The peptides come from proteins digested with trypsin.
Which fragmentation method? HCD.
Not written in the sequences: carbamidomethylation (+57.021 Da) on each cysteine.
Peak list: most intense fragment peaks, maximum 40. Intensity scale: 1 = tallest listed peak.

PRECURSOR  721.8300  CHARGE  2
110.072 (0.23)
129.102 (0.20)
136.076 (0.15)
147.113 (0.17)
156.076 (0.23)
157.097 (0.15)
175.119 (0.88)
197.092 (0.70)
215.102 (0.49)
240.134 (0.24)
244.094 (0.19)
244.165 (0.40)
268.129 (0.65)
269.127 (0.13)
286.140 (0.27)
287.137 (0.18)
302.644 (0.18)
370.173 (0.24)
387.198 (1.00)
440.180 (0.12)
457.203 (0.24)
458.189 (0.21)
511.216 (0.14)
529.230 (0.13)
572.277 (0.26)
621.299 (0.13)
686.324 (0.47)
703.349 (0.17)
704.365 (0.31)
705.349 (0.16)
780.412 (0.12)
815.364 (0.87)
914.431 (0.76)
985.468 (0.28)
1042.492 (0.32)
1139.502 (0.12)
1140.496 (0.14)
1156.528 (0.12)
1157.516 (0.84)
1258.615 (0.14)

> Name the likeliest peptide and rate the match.
1. [Carbamyl]-ATANGAVENGQPDR	0.99

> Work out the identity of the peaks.
175.119 (y1); 244.094 (int. EN); 269.127 (b3-H2O); 287.137 (b3); 370.173 (y3-NH3); 387.198 (y3); 529.230 (b6); 572.277 (y5); 686.324 (y6); 815.364 (y7); 914.431 (y8); 985.468 (y9); 1042.492 (y10); 1139.502 (y11-NH3); 1140.496 (y11-NH3 isotope); 1156.528 (y11)